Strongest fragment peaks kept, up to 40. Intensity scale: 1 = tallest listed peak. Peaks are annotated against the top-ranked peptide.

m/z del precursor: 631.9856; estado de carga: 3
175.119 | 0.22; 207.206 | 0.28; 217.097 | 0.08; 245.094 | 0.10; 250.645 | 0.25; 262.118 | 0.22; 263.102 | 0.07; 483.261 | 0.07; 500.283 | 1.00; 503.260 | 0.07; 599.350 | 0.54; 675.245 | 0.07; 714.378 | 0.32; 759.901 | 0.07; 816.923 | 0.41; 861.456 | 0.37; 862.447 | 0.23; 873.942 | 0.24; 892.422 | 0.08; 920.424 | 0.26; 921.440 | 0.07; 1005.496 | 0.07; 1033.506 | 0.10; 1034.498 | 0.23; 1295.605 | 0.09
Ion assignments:
m/z 175.12: y1+
m/z 500.28: y4+
m/z 250.65: y4++
m/z 599.35: y5+
m/z 714.38: y6+
m/z 861.46: y7+
m/z 759.90: y13++
m/z 816.92: y14++
m/z 873.94: y15++
m/z 262.12: b2+
m/z 920.42: b8+
m/z 1033.51: b9+
m/z 1295.61: b11+
m/z 483.26: y4-NH3+
m/z 245.09: b2-NH3+
m/z 892.42: a8+
m/z 263.10: int(FD)
Candidate peptides:
- FNNATRDTIFDVPVER | 0.99
Calculated mass: 1892.9381 Da; Precursor mass error: -1.6 ppm; Explained intensity: 80%; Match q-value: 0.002; From protein: Gamma-butyrobetaine dioxygenase (BBOX1, O75936); Residues: 291-306; Species: Homo sapiens; Observed mass: 1892.935 Da; Specificity: one end was not made by the enzyme

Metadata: Sample: Homo sapiens. Conditions of this sample: material: cell-derived xenograft tumor; extract: HA-agarose immunoprecipitate, tryptic digest. The protease here was trypsin. Fragmentation by HCD; spectra measured on Q Exactive HF.